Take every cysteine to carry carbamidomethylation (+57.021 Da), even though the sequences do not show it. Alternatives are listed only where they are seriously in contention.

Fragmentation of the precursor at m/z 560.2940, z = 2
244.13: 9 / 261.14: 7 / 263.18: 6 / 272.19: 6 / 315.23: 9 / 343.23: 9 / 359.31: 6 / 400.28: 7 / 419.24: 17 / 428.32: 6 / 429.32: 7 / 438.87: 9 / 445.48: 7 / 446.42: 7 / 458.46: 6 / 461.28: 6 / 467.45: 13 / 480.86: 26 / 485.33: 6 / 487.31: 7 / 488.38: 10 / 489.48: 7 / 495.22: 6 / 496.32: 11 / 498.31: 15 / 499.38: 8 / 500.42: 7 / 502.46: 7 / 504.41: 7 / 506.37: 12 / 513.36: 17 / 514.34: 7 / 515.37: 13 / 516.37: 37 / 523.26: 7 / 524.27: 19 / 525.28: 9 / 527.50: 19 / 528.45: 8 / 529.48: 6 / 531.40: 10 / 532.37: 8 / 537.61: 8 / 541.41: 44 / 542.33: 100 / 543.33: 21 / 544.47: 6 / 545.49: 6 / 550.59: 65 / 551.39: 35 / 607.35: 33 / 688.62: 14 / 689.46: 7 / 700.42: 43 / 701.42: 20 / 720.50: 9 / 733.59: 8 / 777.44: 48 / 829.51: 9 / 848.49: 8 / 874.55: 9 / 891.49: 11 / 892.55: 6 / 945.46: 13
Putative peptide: (ac)-QTSAM(ox)ALLAR
How sure: toss-up, 55%
Competing matches: other (toss-up, 45%)
Annotated peaks: a2 = 244.13, y8 = 848.49, b8 = 874.55, b9 = 945.46

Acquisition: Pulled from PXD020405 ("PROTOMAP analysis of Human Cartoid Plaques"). The material is from Homo sapiens. Sample conditions: material: carotid atherosclerotic plaque tissue; clinical group: carotid atherosclerosis; method: SDS-PAGE in-gel tryptic digest, label-free LC-MS/MS; fraction: gel band 6. Digestion protease: trypsin. The experiment used CID for fragmentation. Low-resolution MS/MS; allow 0.5 m/z on fragment masses.